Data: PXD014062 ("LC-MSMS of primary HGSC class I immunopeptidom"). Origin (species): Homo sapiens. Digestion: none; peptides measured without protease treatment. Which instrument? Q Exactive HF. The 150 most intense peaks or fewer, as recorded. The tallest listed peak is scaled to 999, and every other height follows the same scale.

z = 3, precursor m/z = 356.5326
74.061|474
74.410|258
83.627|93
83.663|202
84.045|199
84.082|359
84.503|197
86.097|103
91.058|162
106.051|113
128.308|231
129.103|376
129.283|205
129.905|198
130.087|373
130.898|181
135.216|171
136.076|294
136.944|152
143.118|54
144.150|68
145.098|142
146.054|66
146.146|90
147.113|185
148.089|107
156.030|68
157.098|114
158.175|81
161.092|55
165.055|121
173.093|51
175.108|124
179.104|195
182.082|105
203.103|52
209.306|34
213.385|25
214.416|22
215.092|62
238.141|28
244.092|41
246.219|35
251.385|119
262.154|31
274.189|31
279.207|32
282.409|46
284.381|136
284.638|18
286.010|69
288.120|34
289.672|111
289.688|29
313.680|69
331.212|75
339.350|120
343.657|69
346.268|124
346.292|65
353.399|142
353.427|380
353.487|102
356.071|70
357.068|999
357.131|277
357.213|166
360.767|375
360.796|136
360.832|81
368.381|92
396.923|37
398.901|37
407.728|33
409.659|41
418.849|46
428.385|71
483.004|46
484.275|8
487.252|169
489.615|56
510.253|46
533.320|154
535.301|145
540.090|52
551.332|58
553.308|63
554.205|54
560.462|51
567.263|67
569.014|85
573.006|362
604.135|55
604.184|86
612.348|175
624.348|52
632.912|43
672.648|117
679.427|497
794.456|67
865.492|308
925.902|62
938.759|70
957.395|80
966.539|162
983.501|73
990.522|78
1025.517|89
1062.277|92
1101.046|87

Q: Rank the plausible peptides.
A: TTADFRTKK
Estimated probability: 0.99

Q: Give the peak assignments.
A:
147.113,y1
74.061,y1²⁺
679.427,y5
794.456,y6
865.492,y7
966.539,y8
203.103,b2
129.103,y1-H2O
130.087,y1-NH3
331.212,y5-H2O²⁺
175.108,a2
84.082,imm K-NH3

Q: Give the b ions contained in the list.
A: b2.

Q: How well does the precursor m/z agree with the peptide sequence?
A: Theoretical m/z 356.5330; mass error -1.1 ppm.